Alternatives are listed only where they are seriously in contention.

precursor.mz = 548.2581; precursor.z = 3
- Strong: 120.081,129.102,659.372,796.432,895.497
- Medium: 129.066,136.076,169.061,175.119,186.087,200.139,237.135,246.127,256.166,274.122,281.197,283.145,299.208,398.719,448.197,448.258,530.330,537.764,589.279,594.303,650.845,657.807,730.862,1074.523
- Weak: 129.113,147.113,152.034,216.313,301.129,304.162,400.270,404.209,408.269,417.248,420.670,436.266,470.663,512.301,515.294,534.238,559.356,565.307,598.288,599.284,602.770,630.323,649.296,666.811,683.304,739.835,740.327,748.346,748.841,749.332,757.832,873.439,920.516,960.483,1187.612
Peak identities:
  147.113 y1 +K
  559.356 y5
  598.288 y10^2+
  666.811 y11^2+ +H
  748.346 y12^2+ +Y
  448.197 b3 +FYH
  420.670 b6^2+ +PE[Cation:K]K
  748.841 b12^2+
  129.102 y1-H2O
  589.279 y10-H2O^2+
  657.807 y11-H2O^2+
  683.304 b11-NH3^2+
  739.835 b12-H2O^2+
  740.327 b12-NH3^2+
  283.145 a2
  299.208 internal-GKL
  120.081 immonium F
  136.076 immonium Y
Ranked matches:
1. FYHPEKEDGKLNK, carrying a potassium ion in place of a proton (+37.956 Da) at an undetermined site - 50%
2. other - 50%

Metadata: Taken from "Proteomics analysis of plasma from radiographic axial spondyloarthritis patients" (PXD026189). Derived from Homo sapiens. Sample conditions: material: depleted plasma; time: baseline; treatment: none (pre-treatment); clinical group: axial spondyloarthritis, non-responder. Enzymatic digestion was performed using trypsin. Instrument used: Q Exactive HF.